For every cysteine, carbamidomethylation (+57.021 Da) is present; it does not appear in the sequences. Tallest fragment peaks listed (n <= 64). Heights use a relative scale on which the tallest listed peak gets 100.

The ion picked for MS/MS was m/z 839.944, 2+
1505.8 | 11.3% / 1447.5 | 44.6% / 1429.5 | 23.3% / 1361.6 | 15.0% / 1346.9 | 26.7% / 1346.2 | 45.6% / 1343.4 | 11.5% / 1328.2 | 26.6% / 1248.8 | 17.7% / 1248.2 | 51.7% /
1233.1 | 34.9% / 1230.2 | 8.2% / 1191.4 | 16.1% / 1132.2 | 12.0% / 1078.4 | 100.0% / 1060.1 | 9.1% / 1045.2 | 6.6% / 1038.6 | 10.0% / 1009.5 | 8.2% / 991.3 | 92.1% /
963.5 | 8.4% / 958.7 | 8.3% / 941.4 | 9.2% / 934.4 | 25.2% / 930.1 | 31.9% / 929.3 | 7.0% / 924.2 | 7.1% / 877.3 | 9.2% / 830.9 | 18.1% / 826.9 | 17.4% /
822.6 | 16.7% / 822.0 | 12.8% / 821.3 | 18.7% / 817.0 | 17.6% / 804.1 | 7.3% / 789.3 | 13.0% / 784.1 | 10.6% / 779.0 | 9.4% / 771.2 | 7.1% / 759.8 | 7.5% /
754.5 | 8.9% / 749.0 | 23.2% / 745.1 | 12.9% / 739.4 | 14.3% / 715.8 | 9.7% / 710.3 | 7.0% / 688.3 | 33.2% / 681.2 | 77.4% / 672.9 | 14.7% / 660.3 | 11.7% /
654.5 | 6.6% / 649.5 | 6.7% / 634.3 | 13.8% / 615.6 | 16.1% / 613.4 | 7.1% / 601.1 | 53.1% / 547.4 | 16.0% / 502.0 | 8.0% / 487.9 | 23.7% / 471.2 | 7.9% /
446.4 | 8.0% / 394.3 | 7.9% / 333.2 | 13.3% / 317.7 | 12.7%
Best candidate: AFVLGISGGQDSTLTGR [0.99]
Modifications: none; Bonds covered: 13 of 16; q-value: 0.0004; Protein match: NH(3)-dependent NAD(+) synthetase (nadE, A0A2T5IMI2); Neutral mass: 1677.873 Da
Matched peaks: 1078.4 = y11, 991.3 = y10, 681.2 = y14++, 601.1 = b6, 1248.2 = y13, 1447.5 = b15, 688.3 = b7, 930.1 = b10, 934.4 = y9, 487.9 = b5, 1429.5 = b15-H2O, 749.0 = y7, 830.9 = prec-H2O++, 1191.4 = y12, 1361.6 = y14, 634.3 = y6, 333.2 = y3, 745.1 = b8, 1132.2 = b12, 660.3 = a7, 1343.4 = y14-H2O, 784.1 = b9-H2O, 877.3 = y8, 804.1 = y16++, 1045.2 = b11

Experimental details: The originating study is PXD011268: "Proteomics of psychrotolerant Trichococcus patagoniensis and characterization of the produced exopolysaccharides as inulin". Material from Trichococcus patagoniensis was analysed. Recorded for this sample: strain: DSM 18806T; material: cells; treatment: growth at 30 °C; extract: French press lysate, in-gel tryptic digest; fraction: gel slice c. enzyme=trypsin. Instrument and fragmentation method: LTQ Orbitrap, CID. Expect fragment mass errors of up to 0.5 m/z.